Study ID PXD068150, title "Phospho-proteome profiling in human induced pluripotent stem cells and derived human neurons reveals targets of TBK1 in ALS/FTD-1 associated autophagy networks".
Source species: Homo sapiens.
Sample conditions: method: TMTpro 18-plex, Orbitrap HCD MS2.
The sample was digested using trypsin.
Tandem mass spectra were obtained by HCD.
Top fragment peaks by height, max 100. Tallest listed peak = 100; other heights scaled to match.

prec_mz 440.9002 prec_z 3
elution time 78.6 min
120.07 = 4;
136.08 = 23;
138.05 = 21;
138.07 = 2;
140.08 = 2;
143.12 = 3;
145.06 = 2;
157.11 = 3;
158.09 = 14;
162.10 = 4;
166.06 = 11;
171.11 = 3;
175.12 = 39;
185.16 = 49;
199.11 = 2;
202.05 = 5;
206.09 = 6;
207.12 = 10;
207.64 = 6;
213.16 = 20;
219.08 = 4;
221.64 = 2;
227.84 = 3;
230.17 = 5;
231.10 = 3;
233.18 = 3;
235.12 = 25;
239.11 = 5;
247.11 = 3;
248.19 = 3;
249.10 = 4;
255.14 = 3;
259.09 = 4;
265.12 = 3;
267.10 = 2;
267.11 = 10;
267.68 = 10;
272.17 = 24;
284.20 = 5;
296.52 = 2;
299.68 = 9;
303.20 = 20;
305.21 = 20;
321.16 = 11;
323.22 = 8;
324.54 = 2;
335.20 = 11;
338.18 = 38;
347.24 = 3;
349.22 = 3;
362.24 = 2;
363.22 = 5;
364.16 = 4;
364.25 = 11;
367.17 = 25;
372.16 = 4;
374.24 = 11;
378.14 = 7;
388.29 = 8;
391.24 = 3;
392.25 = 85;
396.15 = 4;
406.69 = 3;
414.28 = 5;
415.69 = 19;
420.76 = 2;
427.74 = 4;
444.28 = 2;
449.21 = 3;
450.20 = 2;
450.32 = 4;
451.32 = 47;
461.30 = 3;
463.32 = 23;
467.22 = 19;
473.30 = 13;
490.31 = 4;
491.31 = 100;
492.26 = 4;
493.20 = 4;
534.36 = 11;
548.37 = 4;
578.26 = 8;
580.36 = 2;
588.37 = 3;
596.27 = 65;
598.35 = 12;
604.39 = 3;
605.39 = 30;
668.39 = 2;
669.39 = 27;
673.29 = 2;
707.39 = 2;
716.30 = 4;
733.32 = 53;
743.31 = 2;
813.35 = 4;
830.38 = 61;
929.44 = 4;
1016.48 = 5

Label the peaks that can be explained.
[(175.12, "y1"), (338.18, "y2"), (467.22, "y3"), (596.27, "y4"), (733.32, "y5"), (367.17, "y5^2"), (830.38, "y6"), (415.69, "y6^2"), (929.44, "y7"), (392.25, "b1"), (491.31, "b2"), (588.37, "b3"), (363.22, "b4^2"), (427.74, "b5^2"), (492.26, "b6^2"), (157.11, "y1-18"), (158.09, "y1-17"), (321.16, "y2-17"), (449.21, "y3-18"), (450.20, "y3-17"), (578.26, "y4-18"), (716.30, "y5-17"), (813.35, "y6-17"), (406.69, "y6-18^2"), (473.30, "b2-18"), (364.25, "a1"), (463.32, "a2"), (207.12, "PH-28 internal"), (231.10, "EE-28 internal"), (235.12, "PH internal"), (239.11, "HE-28 internal"), (249.10, "HE-18 internal"), (259.09, "EE internal"), (267.11, "HE internal"), (364.16, "PHE internal"), (378.14, "HEE-18 internal"), (396.15, "HEE internal"), (493.20, "PHEE internal"), (136.08, "immonium Y"), (305.21, "cleaved tag")]

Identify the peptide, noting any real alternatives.
(+304.21)-SVPHEEYR
Confidence: 0.99

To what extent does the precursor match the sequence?
A theoretical m/z of 440.9004 puts the error at -0.5 ppm.

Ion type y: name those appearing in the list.
y1, y2, y3, y4, y5, y6 and y7.